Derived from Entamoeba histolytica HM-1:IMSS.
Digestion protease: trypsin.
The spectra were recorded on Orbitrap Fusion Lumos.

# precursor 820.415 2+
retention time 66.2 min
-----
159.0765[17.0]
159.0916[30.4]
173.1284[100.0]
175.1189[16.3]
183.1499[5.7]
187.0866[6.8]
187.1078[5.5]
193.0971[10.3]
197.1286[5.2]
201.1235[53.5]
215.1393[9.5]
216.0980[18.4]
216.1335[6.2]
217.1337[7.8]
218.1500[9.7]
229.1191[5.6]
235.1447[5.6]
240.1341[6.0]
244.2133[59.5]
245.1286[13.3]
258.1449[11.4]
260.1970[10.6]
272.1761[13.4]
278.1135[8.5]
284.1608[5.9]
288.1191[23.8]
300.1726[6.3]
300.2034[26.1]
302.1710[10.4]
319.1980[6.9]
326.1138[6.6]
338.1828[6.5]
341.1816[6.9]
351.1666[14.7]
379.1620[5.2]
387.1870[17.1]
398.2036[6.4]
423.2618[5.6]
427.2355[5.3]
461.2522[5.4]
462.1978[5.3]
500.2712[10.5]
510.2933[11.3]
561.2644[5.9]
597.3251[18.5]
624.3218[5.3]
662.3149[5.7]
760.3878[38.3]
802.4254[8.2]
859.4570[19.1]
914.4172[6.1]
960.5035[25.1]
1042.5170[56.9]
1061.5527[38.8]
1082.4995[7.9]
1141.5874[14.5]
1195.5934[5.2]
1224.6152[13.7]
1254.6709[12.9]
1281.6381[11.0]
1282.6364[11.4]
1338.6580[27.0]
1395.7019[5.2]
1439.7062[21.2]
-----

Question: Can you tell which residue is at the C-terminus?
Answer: K (lysine).

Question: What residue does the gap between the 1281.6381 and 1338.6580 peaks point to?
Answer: The gap equals 57.0199 and corresponds to glycine (G), which has a residue mass of 57.0215.

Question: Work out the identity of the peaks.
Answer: 159.0765 TG internal; 173.1284 a2; 197.1286 LT-H2O internal; 201.1235 b2; 215.1393 LT internal; 216.0980 TGG internal; 260.1970 y2; 278.1135 GGY internal; 284.1608 b3-H2O; 302.1710 b3; 341.1816 b4-H2O; 379.1620 TGGY internal; 398.2036 b5-H2O; 423.2618 y3; 510.2933 y4; 561.2644 b6-H2O; 597.3251 y5; 662.3149 b7-H2O; 760.3878 y6; 859.4570 y7; 960.5035 y8; 1061.5527 y9; 1224.6152 y10; 1281.6381 y11; 1282.6364 y11 isotope; 1338.6580 y12; 1439.7062 y13

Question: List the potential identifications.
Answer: SLTGGYTTVYSSYLK (confident, 99%)

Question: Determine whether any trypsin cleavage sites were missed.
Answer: None were missed.

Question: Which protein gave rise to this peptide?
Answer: Uncharacterized protein (EHI_015420, B1N399), residues 73 to 87.

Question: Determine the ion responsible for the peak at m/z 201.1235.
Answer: m/z 201.1235 corresponds to b2, i.e. the first 2 residues (SL), charge 1+.